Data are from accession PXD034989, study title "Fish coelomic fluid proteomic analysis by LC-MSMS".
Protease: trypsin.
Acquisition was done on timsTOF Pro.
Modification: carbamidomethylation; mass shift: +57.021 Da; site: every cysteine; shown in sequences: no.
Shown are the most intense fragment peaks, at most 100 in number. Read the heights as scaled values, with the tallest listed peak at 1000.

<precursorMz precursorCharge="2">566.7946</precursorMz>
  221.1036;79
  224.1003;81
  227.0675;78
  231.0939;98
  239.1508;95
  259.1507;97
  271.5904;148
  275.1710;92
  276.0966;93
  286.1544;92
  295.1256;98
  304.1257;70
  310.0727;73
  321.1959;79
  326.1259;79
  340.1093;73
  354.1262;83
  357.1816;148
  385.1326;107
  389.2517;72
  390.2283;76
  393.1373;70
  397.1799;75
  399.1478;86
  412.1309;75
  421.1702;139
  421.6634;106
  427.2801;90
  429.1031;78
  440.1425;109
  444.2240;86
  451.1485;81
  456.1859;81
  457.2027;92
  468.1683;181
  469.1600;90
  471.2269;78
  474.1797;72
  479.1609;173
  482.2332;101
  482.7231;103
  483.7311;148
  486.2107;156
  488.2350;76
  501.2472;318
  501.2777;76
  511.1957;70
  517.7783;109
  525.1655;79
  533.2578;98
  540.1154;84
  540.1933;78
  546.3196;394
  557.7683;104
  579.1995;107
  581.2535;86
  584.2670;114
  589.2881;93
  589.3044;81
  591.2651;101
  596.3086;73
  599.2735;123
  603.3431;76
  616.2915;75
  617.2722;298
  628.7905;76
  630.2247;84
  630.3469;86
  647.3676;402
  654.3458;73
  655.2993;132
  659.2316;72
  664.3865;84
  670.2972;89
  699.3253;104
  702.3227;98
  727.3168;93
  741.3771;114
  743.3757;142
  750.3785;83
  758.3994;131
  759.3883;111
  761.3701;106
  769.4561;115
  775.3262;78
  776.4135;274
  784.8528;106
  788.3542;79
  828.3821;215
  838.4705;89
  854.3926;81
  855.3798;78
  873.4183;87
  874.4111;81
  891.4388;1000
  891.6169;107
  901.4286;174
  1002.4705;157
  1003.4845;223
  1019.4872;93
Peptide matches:
  IQDETTGLQK	0.99
Mods: none | Molecular formula: C47H81N13O19 | Mass error: -2.2 ppm | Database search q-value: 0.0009 | Order not shown by the fragments: T6-L8, Q9-K10
Interpreted peaks:
275.1710  y2
357.1816  b3
474.1797  internal QDET
486.2107  b4
501.2472  y9-H2O(2+)
546.3196  y5
630.3469  y6-NH3
647.3676  y6
670.2972  b6-H2O
727.3168  b7-H2O
758.3994  y7-H2O
759.3883  y7-NH3
776.4135  y7
873.4183  y8-H2O
874.4111  y8-NH3
891.4388  y8
1002.4705  y9-NH3
1019.4872  y9